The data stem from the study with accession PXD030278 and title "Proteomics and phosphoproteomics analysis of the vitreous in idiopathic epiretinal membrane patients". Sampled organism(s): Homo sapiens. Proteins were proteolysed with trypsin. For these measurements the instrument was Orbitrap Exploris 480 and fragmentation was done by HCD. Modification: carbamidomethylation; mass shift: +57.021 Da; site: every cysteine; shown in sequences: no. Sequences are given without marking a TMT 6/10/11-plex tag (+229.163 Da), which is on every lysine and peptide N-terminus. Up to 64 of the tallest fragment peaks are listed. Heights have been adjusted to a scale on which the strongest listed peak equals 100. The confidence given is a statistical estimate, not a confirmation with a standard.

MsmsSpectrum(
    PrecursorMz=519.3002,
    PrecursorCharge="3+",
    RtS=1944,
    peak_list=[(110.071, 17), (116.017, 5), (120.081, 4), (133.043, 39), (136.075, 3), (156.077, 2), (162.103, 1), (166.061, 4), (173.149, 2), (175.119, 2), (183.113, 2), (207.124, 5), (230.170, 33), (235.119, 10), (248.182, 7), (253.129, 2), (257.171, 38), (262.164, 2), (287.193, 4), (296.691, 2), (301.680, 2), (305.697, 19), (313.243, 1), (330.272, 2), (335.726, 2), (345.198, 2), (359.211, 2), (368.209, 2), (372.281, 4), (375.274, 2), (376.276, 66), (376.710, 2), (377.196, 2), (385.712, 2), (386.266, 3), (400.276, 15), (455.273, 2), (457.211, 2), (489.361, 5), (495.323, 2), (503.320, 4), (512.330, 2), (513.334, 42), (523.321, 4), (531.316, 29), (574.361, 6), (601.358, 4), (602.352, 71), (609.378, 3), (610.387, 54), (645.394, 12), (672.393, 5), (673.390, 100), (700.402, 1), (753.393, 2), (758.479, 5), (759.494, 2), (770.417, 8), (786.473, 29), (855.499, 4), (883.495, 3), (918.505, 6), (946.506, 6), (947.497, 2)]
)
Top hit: GLMAALCPHK
Probability correct: 99%
Other contenders: nothing close
Mods: only the fixed ones | Chemical formula: C63[13C]8H120N16[15N]2O16S2 | Organism: Homo sapiens | Observed mass: 1554.879 Da | Order not shown by the fragments: none
Identified fragments:
- 110.071: Imm-H
- 133.043: Imm-C(cam)
- 207.124: internal PH-CO
- 230.170: tag ion
- 235.119: internal PH
- 257.171: y2^2+
- 287.193: b1
- 305.697: y3^2+
- 372.281: a2
- 376.276: y1
- 377.196: y4-NH3^2+
- 385.712: y4^2+
- 400.276: b2
- 495.323: y2-H2O
- 503.320: a3
- 513.334: y2
- 531.316: b3
- 574.361: a4
- 602.352: b4
- 610.387: y3
- 645.394: a5
- 673.390: b5
- 753.393: y4-NH3
- 758.479: a6
- 770.417: y4
- 786.473: b6
- 883.495: y5
- 918.505: a7
- 946.506: b7